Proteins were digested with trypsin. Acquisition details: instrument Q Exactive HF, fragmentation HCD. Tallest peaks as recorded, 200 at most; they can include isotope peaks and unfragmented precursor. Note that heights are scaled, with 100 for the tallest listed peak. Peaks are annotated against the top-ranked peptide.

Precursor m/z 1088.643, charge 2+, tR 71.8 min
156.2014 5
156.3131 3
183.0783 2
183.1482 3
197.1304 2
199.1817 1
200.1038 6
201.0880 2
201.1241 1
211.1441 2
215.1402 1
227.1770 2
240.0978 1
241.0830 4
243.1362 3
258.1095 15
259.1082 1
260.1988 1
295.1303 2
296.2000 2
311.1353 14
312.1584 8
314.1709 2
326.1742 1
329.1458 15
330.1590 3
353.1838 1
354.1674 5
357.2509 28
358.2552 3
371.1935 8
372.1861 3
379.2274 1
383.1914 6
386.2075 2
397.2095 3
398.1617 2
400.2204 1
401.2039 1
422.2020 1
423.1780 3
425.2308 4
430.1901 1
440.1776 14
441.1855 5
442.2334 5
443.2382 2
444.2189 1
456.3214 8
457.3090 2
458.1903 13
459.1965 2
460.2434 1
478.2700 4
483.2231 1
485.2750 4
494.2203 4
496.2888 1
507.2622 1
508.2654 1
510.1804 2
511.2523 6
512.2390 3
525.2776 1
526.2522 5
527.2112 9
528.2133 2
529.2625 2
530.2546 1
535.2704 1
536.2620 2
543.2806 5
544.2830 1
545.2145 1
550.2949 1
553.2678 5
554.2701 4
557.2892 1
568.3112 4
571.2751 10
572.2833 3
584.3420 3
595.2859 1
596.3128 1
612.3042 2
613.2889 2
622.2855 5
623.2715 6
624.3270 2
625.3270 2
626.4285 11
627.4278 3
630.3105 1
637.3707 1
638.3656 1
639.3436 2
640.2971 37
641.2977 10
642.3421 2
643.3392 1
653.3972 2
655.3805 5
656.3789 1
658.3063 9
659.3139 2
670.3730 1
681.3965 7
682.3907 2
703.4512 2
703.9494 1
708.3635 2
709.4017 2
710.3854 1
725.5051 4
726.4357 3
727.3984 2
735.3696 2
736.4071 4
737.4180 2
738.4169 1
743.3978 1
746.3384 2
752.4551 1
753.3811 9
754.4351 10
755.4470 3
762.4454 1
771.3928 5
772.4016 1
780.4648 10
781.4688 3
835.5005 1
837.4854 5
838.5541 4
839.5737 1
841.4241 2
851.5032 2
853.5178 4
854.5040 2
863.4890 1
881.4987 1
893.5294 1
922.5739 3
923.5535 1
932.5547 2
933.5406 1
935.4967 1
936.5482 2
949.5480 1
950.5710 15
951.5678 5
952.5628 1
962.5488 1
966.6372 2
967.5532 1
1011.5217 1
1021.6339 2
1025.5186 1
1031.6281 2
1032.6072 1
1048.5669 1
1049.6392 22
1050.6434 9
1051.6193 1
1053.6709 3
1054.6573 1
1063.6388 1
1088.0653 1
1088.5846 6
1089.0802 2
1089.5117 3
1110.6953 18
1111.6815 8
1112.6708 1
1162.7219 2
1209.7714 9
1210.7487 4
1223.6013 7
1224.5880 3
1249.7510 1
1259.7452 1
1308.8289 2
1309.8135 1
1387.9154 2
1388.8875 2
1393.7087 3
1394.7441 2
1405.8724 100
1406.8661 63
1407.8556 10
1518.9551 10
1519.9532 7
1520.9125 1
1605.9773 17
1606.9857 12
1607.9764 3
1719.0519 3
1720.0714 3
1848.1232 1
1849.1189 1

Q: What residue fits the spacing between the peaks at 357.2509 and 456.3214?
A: Gap of 99.0705 observed, consistent with residue mass 99.0684 for valine (V).

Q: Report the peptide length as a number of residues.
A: Peptide length = 21 residues.

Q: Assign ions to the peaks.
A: 260.1988 = y2 +LK, 357.2509 = y3 +P, 456.3214 = y4 +V, 626.4285 = y6 +GL, 725.5051 = y7 +V, 966.6372 = y9 +QL, 1053.6709 = y10 +S, 1110.6953 = y11 +G, 1209.7714 = y12 +V, 1308.8289 = y13 +V, 1405.8724 = y14 +P, 703.4512 = y14++, 1518.9551 = y15 +L, 1605.9773 = y16 +S, 1848.1232 = y18 +EL, 201.0880 = b2 +EA, 329.1458 = b3 +Q, 458.1903 = b4 +E, 571.2751 = b5 +L, 658.3063 = b6 +S, 771.3928 = b7 +L, 183.0783 = b2-H2O, 311.1353 = b3-H2O, 440.1776 = b4-H2O, 553.2678 = b5-H2O, 640.2971 = b6-H2O, 753.3811 = b7-H2O, 1048.5669 = b10-H2O, 543.2806 = a5, 630.3105 = a6, 743.3978 = a7, 183.1482 = internal LP-CO, 197.1304 = internal PV, 200.1038 = internal AQ, 201.1241 = internal LS, 211.1441 = internal LP, 215.1402 = internal EL-CO, 240.0978 = internal QE-H2O, 243.1362 = internal EL, 258.1095 = internal QE, 296.2000 = internal PVV, 353.1838 = internal QEL-H2O, 371.1935 = internal QEL, 386.2075 = internal GSQL, 442.2334 = internal AQEL, 568.3112 = internal PVVGSQ, 358.2552 = y3 isotope, 441.1855 = b4-H2O isotope, 443.2382 = internal AQEL isotope, 459.1965 = b4 isotope, 544.2830 = a5 isotope, 554.2701 = b5-H2O isotope, 572.2833 = b5 isotope, 627.4278 = y6 isotope, 641.2977 = b6-H2O isotope, 659.3139 = b6 isotope, 703.9494 = y14++ isotope, 772.4016 = b7 isotope, 1406.8661 = y14 isotope, 1519.9532 = y15 isotope, 1606.9857 = y16 isotope, 1607.9764 = y16 2nd isotope, 1849.1189 = y18 isotope

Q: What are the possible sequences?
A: EAQELSLPVVGSQLVGLVPLK
Certainty: 0.99

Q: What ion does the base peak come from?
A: Peak at m/z 1405.8724, assigned y14: the last 14 residues (PVVGSQLVGLVPLK), charge 1+.

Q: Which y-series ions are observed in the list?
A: y2, y3, y4, y6, y7, y9, y10, y11, y12, y13, y14, y15, y16 and y18.

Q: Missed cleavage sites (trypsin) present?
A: None were missed.